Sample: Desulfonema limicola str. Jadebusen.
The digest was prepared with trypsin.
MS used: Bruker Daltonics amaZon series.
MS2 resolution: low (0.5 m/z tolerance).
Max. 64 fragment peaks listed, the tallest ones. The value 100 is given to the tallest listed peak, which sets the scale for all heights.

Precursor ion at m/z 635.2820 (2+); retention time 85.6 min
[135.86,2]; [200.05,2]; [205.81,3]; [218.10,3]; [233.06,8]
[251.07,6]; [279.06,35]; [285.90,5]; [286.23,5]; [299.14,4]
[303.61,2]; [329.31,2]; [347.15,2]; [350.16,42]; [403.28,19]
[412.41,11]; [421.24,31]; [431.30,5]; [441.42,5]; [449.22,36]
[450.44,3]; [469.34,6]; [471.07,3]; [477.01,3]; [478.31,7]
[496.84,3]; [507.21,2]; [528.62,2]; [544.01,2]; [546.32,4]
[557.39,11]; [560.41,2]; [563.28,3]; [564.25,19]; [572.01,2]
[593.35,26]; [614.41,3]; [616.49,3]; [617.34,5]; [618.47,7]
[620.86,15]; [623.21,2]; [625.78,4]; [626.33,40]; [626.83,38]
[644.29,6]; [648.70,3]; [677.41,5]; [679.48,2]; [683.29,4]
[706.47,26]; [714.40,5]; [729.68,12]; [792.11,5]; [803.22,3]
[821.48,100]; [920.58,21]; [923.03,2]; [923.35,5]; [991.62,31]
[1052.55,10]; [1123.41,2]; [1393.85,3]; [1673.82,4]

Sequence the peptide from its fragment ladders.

The neutral mass is 1268.549 Da for the 2+ precursor at m/z 635.2820.

y series, C-terminal residue first, counted from water plus a proton (19.018):
y2 218.10: +199.08 = a gap that fits A + K/Q (order open)
y3 347.15: +129.05 = E
y4 478.31: +131.16 = M
y5 593.35: +115.04 = D
y6 706.47: +113.12 = L/I
y7 821.48: +115.01 = D
y8 920.58: +99.10 = V
y9 991.62: +71.04 = A
From the last y ion to the whole peptide (MH+): 277.94 = a gap that fits D + Y, or F + M, or M + M(+15.99) (order open)

Stepping through the b ions from the N-terminus, beginning from a proton (1.007):
b2 279.06: +278.05 = a gap that fits D + Y, or F + M, or M + M(+15.99) (order open)
b3 350.16: +71.10 = A
b4 449.22: +99.06 = V
b5 564.25: +115.03 = D
b6 677.41: +113.16 = L/I
b8 923.35: +245.94 = a gap that fits D + M, or F + V, or M(+15.99) + V (order open)
b9 1052.55: +129.20 = E
b10 1123.41: +70.86 = A
From: last b ion; to: whole peptide (MH+ - H2O); difference: 128.14 = K/Q

These singly charged ions give only part of the sequence: {278.05}AVDLDMEA(K/Q). L = Leu or Ile.

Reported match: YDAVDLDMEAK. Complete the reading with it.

278.05 Da is YD, whose residues add up to 278.090.
The peptide's calculated mass is 1268.559 Da.

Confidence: 99%
Explained peaks:
y2	218.10
a2	251.07
b2	279.06
y3-H2O	329.31
y3	347.15
b3	350.16
a4	421.24
b4-H2O	431.30
b4	449.22
y4	478.31
b5-H2O	546.32
b5	564.25
y5	593.35
precursor-H2O++	626.33
b6	677.41
y6	706.47
y7	821.48
y8	920.58
b8	923.35
y9	991.62
b9	1052.55
b10	1123.41